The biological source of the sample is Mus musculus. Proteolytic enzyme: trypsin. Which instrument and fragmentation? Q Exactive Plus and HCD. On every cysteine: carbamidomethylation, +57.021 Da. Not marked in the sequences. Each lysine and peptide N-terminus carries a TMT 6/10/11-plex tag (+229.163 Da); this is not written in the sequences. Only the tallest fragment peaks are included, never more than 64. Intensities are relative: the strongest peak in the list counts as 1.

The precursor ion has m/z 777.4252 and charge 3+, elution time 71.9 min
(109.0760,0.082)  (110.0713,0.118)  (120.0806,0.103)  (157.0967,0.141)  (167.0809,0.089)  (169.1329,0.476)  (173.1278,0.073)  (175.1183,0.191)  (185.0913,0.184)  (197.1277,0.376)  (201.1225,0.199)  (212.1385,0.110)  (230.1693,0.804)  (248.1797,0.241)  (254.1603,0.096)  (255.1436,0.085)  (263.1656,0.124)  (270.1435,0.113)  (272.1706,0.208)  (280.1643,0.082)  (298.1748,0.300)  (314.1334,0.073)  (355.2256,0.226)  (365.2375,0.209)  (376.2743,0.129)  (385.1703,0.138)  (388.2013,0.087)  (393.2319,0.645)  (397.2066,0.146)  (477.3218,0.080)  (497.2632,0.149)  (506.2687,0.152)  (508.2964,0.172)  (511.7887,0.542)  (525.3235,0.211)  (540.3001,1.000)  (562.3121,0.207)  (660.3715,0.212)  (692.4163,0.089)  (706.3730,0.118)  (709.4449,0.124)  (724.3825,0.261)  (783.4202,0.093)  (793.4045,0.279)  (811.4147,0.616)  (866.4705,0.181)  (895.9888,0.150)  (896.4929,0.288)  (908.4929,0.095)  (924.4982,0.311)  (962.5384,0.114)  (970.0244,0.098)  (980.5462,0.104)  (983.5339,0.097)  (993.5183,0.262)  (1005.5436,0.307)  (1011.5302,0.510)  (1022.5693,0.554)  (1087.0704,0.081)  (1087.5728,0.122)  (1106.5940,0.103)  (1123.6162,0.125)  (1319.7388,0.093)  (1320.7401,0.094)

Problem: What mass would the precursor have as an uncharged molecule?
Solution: Computed: 2329.254 Da. Method: (m/z − 1.00728) × 3.

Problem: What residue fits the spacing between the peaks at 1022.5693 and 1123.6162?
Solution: The distance between the peaks is 101.0469, which fits the residue mass of threonine (T), 101.0477.

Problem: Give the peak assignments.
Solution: imm F 120.08 | internal PS-CO 157.10 | internal PS-H2O 167.08 | internal PV-CO 169.13 | internal SL-CO 173.13 | y1+ 175.12 | internal PS 185.09 | internal PV 197.13 | internal SL 201.12 | whole tag 230.17 | y2-H2O+ 254.16 | y2-NH3+ 255.14 | y4++ 263.17 | y2+ 272.17 | internal LSP-H2O 280.16 | internal LSP 298.17 | internal PSE 314.13 | y6++ 355.23 | a1+ 365.24 | internal PSEA 385.17 | b1+ 393.23 | y4-NH3+ 508.30 | y9++ 511.79 | y4+ 525.32 | b2+ 540.30 | y10++ 562.31 | y12++ 660.37 | y6-NH3+ 692.42 | b4-H2O+ 706.37 | y6+ 709.44 | b4+ 724.38 | a5+ 783.42 | b5-H2O+ 793.40 | b5+ 811.41 | y17++ 895.99 | y17++ 13C 896.49 | y8-NH3+ 908.49 | b6+ 924.50 | a7+ 983.53 | b7-H2O+ 993.52 | y9-NH3+ 1005.54 | b7+ 1011.53 | y9+ 1022.57 | y10-NH3+ 1106.59 | y10+ 1123.62 | y12+ 1319.74 | y12+ 13C 1320.74

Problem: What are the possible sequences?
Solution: YFPSSLSPVTPSEALPRPR
Reliability: high

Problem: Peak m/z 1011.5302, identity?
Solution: Assignment for m/z 1011.5302: b7+, i.e. the first 7 residues (YFPSSLS), charge 1+.

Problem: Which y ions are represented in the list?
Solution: y1, y2, y4, y6, y9, y10, y12 and y17.